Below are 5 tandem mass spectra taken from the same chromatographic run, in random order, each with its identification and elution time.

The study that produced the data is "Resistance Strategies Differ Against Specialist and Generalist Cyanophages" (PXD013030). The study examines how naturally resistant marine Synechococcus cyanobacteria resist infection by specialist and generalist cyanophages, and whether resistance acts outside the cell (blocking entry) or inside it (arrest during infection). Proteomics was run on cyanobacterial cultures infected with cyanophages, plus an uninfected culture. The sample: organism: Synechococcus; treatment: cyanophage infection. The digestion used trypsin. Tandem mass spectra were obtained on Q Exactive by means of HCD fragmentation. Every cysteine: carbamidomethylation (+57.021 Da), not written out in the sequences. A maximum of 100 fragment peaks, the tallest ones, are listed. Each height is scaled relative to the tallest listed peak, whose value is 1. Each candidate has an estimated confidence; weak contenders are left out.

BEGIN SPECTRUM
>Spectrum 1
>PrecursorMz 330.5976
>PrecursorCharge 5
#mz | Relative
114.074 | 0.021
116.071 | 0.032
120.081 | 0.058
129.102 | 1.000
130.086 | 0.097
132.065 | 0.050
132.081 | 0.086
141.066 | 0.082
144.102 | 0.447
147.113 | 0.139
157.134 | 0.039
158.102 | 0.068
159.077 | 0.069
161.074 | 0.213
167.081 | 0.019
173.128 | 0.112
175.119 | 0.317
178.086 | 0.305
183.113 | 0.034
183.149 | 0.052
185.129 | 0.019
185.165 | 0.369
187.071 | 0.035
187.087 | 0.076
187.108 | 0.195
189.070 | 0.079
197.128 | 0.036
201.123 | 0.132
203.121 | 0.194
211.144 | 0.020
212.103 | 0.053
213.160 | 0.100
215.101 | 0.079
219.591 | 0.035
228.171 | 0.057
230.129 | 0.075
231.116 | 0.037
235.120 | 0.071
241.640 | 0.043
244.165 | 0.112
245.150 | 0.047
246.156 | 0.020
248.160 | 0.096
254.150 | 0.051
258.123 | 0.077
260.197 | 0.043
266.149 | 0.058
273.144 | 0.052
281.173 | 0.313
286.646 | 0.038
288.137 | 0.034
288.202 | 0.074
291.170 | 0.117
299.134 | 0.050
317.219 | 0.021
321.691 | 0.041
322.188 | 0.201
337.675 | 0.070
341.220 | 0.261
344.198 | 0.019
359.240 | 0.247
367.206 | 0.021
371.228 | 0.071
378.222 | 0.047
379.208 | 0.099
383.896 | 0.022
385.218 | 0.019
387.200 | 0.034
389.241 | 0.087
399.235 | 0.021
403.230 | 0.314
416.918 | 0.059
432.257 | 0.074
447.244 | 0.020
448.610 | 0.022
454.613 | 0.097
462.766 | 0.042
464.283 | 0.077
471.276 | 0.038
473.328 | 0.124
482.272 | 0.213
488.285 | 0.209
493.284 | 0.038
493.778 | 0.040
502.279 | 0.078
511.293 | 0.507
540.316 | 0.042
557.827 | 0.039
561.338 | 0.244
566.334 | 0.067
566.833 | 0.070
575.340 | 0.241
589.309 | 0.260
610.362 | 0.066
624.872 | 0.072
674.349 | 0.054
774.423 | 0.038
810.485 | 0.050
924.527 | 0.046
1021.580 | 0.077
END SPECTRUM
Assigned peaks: {"y1+ +K": 147.113, "y2+ +T": 248.160, "y3+ +H": 385.218, "y4+ +P": 482.272, "y4++": 241.640, "y5+ +K": 610.362, "y7+ +SI": 810.485, "y8+ +N": 924.527, "y8++": 462.766, "y9+ +P": 1021.580, "y9++": 511.293, "y10++ +K": 575.340, "y10+++": 383.896, "y11++ +V": 624.872, "y11+++": 416.918, "y12+++ +L": 454.613, "b2+ +GM": 189.070, "b3+ +V": 288.137, "y1-H2O+": 129.102, "y1-NH3+": 130.086, "y2-NH3++": 116.071, "y3-H2O+": 367.206, "y10-H2O++": 566.334, "y10-NH3++": 566.833, "a2+": 161.074, "internal-PNS": 299.134, "internal-MVL": 344.198, "internal-PNSIK": 540.316}
Top candidate: GMVLVKPNSIKPHTK
Reliability: almost certain
RT: 72.3 min

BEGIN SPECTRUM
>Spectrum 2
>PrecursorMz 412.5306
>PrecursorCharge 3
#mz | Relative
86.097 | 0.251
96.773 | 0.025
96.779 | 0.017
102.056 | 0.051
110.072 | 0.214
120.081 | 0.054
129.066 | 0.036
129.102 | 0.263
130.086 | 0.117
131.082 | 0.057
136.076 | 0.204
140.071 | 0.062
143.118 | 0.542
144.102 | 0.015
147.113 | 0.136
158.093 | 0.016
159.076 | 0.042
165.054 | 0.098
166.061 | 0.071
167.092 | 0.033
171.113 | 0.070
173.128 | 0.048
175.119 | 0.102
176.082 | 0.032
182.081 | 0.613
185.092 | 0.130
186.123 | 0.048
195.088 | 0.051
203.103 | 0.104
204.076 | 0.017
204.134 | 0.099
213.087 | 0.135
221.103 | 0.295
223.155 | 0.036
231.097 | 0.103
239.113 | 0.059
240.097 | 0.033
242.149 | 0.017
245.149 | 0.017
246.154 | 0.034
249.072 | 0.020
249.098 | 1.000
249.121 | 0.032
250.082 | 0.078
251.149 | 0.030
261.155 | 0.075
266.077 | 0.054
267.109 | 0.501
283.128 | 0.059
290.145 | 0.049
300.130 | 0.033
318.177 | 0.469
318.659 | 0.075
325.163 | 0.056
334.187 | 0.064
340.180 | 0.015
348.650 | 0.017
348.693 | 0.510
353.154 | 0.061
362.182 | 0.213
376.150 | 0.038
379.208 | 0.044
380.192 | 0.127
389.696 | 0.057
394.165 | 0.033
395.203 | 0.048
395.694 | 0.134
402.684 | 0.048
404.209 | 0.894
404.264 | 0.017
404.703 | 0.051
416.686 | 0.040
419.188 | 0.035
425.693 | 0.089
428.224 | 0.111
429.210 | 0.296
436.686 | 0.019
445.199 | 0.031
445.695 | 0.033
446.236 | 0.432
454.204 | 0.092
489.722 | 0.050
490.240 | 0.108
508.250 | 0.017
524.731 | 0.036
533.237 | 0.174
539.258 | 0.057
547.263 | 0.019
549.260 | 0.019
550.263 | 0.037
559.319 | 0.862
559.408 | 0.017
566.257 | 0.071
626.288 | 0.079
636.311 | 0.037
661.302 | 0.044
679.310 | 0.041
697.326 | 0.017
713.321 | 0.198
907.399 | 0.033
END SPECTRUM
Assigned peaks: {"y1+ +R": 175.119, "y4+ +NSY": 539.258, "y5+ +S": 626.288, "y6+ +S": 713.321, "y7++ +H": 425.693, "y8+ +G": 907.399, "y8++": 454.204, "y9++ +A": 489.722, "y10++ +S": 533.237, "b2+ +GI": 171.113, "b8+": 697.326, "y1-NH3+": 158.093, "y6-NH3++": 348.650, "y7-H2O++": 416.686, "y8-H2O++": 445.199, "y8-NH3++": 445.695, "y10-NH3++": 524.731, "b8-H2O+": 679.310, "a2+": 143.118, "imm L/I": 86.097, "imm H": 110.072, "imm Y": 136.076}
Top candidate: GISAGHSSNSYR
Reliability: almost certain
RT: 47.1 min

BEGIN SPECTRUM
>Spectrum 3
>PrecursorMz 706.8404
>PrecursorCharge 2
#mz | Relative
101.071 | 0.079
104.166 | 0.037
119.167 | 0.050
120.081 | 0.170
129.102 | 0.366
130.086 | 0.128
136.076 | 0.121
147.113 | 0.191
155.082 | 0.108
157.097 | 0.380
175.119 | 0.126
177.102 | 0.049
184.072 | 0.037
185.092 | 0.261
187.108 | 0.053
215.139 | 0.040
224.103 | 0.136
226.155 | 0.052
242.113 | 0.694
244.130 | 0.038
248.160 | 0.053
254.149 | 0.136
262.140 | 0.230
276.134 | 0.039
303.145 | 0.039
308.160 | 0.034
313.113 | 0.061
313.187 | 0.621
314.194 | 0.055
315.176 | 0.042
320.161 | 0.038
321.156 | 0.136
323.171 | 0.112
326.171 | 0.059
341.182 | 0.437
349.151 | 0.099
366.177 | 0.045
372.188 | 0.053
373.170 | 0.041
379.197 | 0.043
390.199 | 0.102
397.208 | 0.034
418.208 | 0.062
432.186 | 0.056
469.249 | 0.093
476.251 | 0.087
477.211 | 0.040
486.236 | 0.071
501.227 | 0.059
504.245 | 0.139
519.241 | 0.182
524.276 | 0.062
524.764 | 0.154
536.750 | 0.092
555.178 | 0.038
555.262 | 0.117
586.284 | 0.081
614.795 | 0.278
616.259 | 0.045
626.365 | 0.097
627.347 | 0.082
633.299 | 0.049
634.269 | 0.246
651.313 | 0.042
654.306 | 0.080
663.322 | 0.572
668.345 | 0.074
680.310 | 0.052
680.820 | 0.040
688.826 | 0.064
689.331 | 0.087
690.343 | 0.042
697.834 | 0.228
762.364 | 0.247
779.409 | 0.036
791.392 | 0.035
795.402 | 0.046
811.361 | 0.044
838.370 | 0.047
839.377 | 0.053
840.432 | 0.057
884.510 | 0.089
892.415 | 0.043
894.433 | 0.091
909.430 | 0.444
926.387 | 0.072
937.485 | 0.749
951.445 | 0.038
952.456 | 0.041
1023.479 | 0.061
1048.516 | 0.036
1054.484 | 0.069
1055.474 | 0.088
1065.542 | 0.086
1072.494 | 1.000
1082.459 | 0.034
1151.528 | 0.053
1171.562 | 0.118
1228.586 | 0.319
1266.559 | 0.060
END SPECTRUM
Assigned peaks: {"y1+ +K": 147.113, "y2+ +D": 262.140, "y3+ +Q": 390.199, "y4+ +E": 519.241, "y5+ +D": 634.269, "y6+ +K": 762.364, "y7+ +F": 909.430, "y8+ +Y": 1072.494, "y8++": 536.750, "y9+ +V": 1171.562, "y9++": 586.284, "y10+ +G": 1228.586, "y10++": 614.795, "y11++ +P": 663.322, "b2+ +SP": 185.092, "b3+ +G": 242.113, "b4+ +V": 341.182, "b5+ +Y": 504.245, "b6+ +F": 651.313, "b7+ +K": 779.409, "b8+ +D": 894.433, "b9+ +E": 1023.479, "b10+ +Q": 1151.528, "b11+ +D": 1266.559, "y1-H2O+": 129.102, "y1-NH3+": 130.086, "y2-H2O+": 244.130, "y3-H2O+": 372.188, "y3-NH3+": 373.170, "y4-H2O+": 501.227, "y5-H2O+": 616.259, "y8-H2O+": 1054.484, "y8-NH3+": 1055.474, "b3-H2O+": 224.103, "b4-H2O+": 323.171, "b5-H2O+": 486.236, "b6-H2O+": 633.299, "a2+": 157.097, "a4+": 313.187, "a5+": 476.251, "precursor-H2O++": 697.834, "internal-PG": 155.082, "internal-PGV": 254.149, "internal-GVY": 320.161, "imm Q": 101.071, "imm F": 120.081, "imm Y": 136.076}
Top candidate: SPGVYFKDEQDK
Reliability: almost certain
RT: 76.4 min

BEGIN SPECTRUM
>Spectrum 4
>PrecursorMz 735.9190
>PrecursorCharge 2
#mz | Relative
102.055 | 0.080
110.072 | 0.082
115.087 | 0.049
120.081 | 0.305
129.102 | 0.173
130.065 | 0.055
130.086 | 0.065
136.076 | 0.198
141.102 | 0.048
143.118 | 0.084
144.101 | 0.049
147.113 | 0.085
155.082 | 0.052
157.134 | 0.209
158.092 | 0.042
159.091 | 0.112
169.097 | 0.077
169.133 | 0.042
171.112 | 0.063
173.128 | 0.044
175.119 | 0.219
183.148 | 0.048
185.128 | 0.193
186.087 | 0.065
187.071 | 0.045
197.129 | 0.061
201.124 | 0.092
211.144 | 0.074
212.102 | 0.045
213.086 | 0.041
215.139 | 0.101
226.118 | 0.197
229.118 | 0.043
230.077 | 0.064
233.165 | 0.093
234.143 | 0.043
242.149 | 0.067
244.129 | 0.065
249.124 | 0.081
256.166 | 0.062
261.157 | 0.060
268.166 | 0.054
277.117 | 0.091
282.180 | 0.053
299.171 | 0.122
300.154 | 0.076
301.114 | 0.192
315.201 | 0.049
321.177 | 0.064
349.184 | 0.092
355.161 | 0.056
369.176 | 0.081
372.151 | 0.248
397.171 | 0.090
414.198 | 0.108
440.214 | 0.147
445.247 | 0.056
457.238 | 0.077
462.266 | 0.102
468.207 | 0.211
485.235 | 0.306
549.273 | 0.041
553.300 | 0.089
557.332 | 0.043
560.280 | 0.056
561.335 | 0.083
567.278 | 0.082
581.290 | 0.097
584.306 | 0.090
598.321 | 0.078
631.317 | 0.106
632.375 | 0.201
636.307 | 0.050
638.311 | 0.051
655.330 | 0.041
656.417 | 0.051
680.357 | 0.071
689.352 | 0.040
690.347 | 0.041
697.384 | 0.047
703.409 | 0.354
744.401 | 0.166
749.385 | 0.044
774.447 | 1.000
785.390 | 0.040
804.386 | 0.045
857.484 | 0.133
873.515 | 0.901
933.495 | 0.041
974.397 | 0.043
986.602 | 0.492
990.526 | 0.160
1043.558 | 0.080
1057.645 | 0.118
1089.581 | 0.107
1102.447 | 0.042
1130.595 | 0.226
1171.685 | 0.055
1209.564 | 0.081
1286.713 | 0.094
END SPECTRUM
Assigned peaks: {"y1+ +R": 175.119, "y3+ +SS": 349.184, "y4+ +L": 462.266, "y5+ +V": 561.335, "y6+ +A": 632.375, "y7+ +A": 703.409, "y8+ +A": 774.447, "y9+ +V": 873.515, "y10+ +L": 986.602, "y11+ +A": 1057.645, "y12+ +N": 1171.685, "y13+ +D": 1286.713, "b2+ +IA": 185.128, "b3+ +D": 300.154, "b4+ +N": 414.198, "b5+ +A": 485.235, "b6+ +L": 598.321, "b7+ +V": 697.384, "y1-NH3+": 158.092, "y4-NH3+": 445.247, "b4-NH3+": 397.171, "b5-NH3+": 468.207, "b6-NH3+": 581.290, "b7-NH3+": 680.357, "a2+": 157.134, "a5+": 457.238, "internal-VA-CO": 143.118, "internal-VA": 171.112, "internal-LS-CO": 173.128, "internal-NA": 186.087, "internal-AD": 187.071, "internal-LS": 201.124, "internal-DN": 230.077, "internal-VAA": 242.149, "internal-NAL": 299.171, "internal-ADN": 301.114, "internal-ADNA": 372.151}
Top candidate: IADNALVAAAVLSSR
Reliability: almost certain
RT: 171.8 min

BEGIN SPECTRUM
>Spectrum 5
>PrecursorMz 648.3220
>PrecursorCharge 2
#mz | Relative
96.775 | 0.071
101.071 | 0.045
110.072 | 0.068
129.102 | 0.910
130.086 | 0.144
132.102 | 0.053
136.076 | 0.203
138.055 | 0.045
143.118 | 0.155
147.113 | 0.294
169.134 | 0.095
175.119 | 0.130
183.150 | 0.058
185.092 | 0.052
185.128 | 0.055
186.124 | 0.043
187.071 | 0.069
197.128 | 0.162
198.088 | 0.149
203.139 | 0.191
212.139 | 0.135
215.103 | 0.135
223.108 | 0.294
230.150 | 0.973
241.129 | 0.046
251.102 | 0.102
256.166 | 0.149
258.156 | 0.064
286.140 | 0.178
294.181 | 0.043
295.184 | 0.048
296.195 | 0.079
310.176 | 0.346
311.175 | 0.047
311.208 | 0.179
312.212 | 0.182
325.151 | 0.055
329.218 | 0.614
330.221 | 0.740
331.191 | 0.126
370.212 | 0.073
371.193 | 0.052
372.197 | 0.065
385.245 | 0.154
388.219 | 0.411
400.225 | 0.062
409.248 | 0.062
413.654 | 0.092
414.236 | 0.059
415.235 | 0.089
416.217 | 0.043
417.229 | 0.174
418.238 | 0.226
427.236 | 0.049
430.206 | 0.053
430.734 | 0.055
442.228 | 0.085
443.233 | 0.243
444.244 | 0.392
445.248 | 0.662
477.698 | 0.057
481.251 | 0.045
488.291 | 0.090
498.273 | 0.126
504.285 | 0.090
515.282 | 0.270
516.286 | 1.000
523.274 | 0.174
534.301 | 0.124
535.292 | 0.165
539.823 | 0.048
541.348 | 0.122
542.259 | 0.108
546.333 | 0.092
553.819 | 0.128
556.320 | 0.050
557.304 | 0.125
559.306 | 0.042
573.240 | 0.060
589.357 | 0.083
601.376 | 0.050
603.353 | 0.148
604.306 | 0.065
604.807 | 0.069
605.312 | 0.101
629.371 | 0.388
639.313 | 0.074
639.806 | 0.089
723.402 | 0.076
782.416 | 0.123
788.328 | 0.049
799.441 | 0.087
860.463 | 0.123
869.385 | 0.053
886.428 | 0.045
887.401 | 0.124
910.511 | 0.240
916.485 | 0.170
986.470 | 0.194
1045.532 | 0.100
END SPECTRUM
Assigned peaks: {"y1+ +K": 147.113, "y2+ +Y": 310.176, "y3+ +V": 409.248, "y6+ +NTV": 723.402, "y7+ +H": 860.463, "y7++": 430.734, "y9+ +GQ": 1045.532, "y9++": 523.274, "y10++ +Y": 604.807, "b2+ +SY": 251.102, "b5+ +GQH": 573.240, "b7+ +NT": 788.328, "b8+ +V": 887.401, "b9+ +V": 986.470, "y1-H2O+": 129.102, "y1-NH3+": 130.086, "b8-H2O+": 869.385, "a2+": 223.108, "precursor-H2O++": 639.313, "precursor-NH3++": 639.806, "imm Q": 101.071, "imm H": 110.072, "imm Y": 136.076, "y10++ iso1": 605.312}
Top candidate: SYGQHNTVVYK
Reliability: almost certain
RT: 57.4 min